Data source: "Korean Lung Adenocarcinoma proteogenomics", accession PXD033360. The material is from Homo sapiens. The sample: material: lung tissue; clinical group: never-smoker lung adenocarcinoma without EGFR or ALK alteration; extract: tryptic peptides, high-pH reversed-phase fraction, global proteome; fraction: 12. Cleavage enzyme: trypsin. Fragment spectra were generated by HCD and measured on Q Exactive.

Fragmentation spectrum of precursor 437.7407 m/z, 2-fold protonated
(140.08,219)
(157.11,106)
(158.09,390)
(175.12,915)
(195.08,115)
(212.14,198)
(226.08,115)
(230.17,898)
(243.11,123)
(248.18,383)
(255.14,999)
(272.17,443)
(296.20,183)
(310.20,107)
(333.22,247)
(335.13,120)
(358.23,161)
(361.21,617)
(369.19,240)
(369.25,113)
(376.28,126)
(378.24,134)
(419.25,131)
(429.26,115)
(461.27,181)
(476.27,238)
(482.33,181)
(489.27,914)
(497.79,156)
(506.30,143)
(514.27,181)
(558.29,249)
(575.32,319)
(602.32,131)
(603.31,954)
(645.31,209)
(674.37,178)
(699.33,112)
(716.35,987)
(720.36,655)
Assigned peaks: [(175.12, "y1"), (272.17, "y2"), (514.27, "y6"), (361.21, "b1"), (489.27, "b3"), (603.31, "b5"), (157.11, "y1-H2O"), (158.09, "y1-NH3"), (255.14, "y2-NH3"), (369.19, "y4-NH3"), (333.22, "a1"), (461.27, "a3"), (575.32, "a5"), (243.11, "internal GAGG"), (230.17, "intact tag")]
Best candidate: [TMT6plex]-MGAGGPR
Estimated confidence: probable, 90%
Calculated mass: 873.4694 Da
Precursor error: -2.9 ppm
Share of listed intensity explained: 58%
Cleavages seen: 4 of 6
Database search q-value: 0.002
Organism: Homo sapiens
Stretches of unproven order: G2-A3